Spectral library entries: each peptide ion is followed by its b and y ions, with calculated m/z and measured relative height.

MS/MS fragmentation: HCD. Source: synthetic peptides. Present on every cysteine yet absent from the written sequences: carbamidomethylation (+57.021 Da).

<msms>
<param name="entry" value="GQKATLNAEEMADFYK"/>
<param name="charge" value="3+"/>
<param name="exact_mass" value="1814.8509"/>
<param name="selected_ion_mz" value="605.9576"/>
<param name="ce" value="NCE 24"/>
<mass>147.11 186.09 310.18 357.20 385.22 387.68 392.72 452.20 457.24 486.27 516.72 521.76 552.24 572.27 587.28 599.35 609.26 622.80 643.31 665.80 713.39 774.35 784.43 815.89 903.39 913.47 1032.43 1042.52 1103.47 1217.51</mass>
<I>120 170 130 120 60 100 220 30 350 100 50 160 60 280 120 220 40 20 639 20 220 769 240 160 999 130 340 130 160 20</I>
<label>"y1" "b2" "y2" "b7++" "b4" "y6++" "b8++" "y7++" "y3" "b5" "y8++" "b10++" "y9++" "y4" "b11++" "b6" "y10++" "b12++" "y5" "y11++" "b7" "y6" "b8" "y14++" "y7" "b9" "y8" "b10" "y9" "y10"</label>
</msms>

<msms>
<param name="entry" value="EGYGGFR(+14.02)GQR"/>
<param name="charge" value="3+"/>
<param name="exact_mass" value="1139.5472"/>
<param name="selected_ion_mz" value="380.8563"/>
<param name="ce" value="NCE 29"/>
<mass>175.12 303.18 339.20 360.20 367.71 396.22 477.75 506.26</mass>
<I>50 20 30 50 190 999 190 120</I>
<label>"y1" "y2" "y5++" "y3" "y6++" "y7++" "y8++" "y9++"</label>
</msms>

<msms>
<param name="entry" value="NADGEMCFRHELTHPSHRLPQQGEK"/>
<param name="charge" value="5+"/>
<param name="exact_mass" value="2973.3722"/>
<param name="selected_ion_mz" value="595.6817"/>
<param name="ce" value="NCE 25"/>
<mass>147.11 186.09 301.11 426.23 638.84 786.39 814.44 830.07</mass>
<I>77 999 154 538 384 154 77 154</I>
<label>"y1" "b2" "b3" "y11+++" "y11++" "y19+++" "y14++" "y20+++"</label>
</msms>

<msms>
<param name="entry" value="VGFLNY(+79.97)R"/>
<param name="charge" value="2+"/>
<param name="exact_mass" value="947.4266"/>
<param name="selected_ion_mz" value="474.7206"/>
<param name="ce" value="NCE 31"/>
<mass>157.10 175.12 304.17 323.14 396.68 418.15 425.19 532.19 645.28 792.34 849.37</mass>
<I>130 70 100 50 70 90 10 769 799 330 999</I>
<label>"b2" "y1" "b3" "y4++" "y5++" "y2" "y6++" "y3" "y4" "y5" "y6"</label>
</msms>

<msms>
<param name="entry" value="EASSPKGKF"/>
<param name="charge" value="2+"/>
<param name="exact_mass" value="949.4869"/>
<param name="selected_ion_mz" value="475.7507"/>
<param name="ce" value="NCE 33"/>
<mass>166.09 201.09 288.68 294.18 332.19 351.20 375.71 393.21 479.30 576.35 657.32 663.38 750.41 785.42 821.45</mass>
<I>689 250 250 90 150 290 150 160 160 999 40 310 719 290 110</I>
<label>"y1" "b2" "y5++" "y2" "y6++" "y3" "y7++" "b8++" "y4" "y5" "b7" "y6" "y7" "b8" "y8"</label>
</msms>

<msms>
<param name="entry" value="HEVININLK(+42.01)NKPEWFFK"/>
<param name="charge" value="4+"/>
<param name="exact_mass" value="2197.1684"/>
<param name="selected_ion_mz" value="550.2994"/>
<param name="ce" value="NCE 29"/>
<mass>147.11 240.13 267.11 294.18 297.16 353.70 366.18 427.22 441.25 460.26 467.26 479.26 548.28 593.30 627.33 633.34 689.88 706.39 746.90 786.43 803.44 820.43 853.42 860.46 933.52 981.52 1095.56 1265.67</mass>
<I>130 40 250 180 60 20 539 40 80 70 20 400 170 999 80 480 480 180 569 10 110 110 380 20 20 40 120 20</I>
<label>"y1" "b4++" "b2" "y2" "b5++" "b6++" "b3" "y6++" "y3" "y10+++" "b8++" "b4" "y8++" "b5" "y4" "y9++" "y10++" "b6" "y11++" "b13++" "y12++" "b7" "y6" "y13++" "b8" "y7" "y8" "y9"</label>
</msms>

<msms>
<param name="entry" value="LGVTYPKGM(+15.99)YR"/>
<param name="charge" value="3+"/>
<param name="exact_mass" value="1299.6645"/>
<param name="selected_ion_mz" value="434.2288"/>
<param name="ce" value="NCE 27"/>
<mass>171.11 175.12 270.18 335.67 384.20 465.73 516.25 534.29 542.24 565.79 594.30 670.33 767.39 930.45 1031.50</mass>
<I>90 10 10 30 430 180 250 30 80 180 999 40 350 30 20</I>
<label>"b2" "y1" "b3" "y5++" "y6++" "y7++" "y8++" "b5" "y4" "y9++" "y10++" "y5" "y6" "y7" "y8"</label>
</msms>

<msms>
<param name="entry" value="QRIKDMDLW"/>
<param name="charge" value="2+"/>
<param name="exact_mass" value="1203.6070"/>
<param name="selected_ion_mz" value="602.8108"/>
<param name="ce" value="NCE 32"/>
<mass>205.10 285.17 318.18 321.19 386.71 398.25 444.22 500.77 526.35 641.37 772.41 807.37 887.44 1000.52</mass>
<I>829 110 240 50 120 70 739 350 160 420 190 20 999 300</I>
<label>"y1" "b2" "y2" "b5++" "b6++" "b3" "b7++" "b8++" "b4" "b5" "b6" "y6" "b7" "b8"</label>
</msms>

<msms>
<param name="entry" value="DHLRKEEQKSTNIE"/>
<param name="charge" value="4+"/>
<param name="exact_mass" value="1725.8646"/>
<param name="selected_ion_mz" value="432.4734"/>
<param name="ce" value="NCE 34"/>
<mass>148.06 253.09 261.14 325.69 366.18 390.21 451.57 454.57 454.73 489.58 518.76 522.28 527.28 582.81 626.33 650.37 676.85 733.87 908.46 1036.52</mass>
<I>999 260 60 20 50 30 80 20 40 190 90 50 80 120 50 50 90 140 20 20</I>
<label>"y1" "b2" "y2" "b5++" "b3" "b6++" "b11+++" "y11+++" "b7++" "b12+++" "b8++" "b4" "b13+++" "b9++" "b10++" "b5" "b11++" "b12++" "b7" "b8"</label>
</msms>

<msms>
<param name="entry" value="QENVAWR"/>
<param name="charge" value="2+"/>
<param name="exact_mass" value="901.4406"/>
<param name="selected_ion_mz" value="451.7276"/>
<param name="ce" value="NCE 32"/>
<mass>175.12 258.11 361.20 432.24 531.30 645.35 774.39</mass>
<I>669 30 350 999 270 599 140</I>
<label>"y1" "b2" "y2" "y3" "y4" "y5" "y6"</label>
</msms>

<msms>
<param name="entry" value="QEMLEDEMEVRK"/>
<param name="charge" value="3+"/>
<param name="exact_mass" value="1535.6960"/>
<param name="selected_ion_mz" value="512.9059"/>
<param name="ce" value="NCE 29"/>
<mass>147.11 258.11 303.21 331.69 389.15 396.21 402.28 453.72 518.24 531.32 574.78 640.30 662.37 695.80 704.83 791.41 906.43 1035.48</mass>
<I>70 30 90 140 20 210 190 280 769 400 999 529 260 40 40 110 220 160</I>
<label>"y1" "b2" "y2" "y5++" "b3" "y6++" "y3" "y7++" "y8++" "y4" "y9++" "y10++" "y5" "b11++" "y11++" "y6" "y7" "y8"</label>
</msms>

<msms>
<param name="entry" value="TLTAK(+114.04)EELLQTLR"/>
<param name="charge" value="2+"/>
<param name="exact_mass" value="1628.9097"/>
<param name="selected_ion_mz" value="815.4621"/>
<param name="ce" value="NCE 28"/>
<mass>175.12 215.14 288.20 316.19 387.22 389.25 517.31 622.35 629.36 630.39 657.87 708.40 743.48 764.94 872.52 887.45 1000.53 1001.56 1113.61 1241.67 1243.70 1314.74 1415.79 1455.81</mass>
<I>180 220 110 210 60 330 390 370 260 400 490 999 310 60 470 110 140 989 150 110 509 220 270 40</I>
<label>"y1" "b2" "y2" "b3" "b4" "y3" "y4" "y9++" "b5" "y5" "y10++" "y11++" "y6" "y12++" "y7" "b7" "b8" "y8" "b9" "b10" "y9" "y10" "y11" "b12"</label>
</msms>

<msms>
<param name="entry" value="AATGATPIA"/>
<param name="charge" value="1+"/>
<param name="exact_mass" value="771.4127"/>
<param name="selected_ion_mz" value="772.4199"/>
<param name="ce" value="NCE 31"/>
<mass>143.08 203.14 244.13 300.19 301.15 372.19 401.24 473.24 570.29 630.35 683.37</mass>
<I>20 70 90 999 140 190 260 240 30 20 30</I>
<label>"b2" "y2" "b3" "y3" "b4" "b5" "y4" "b6" "b7" "y7" "b8"</label>
</msms>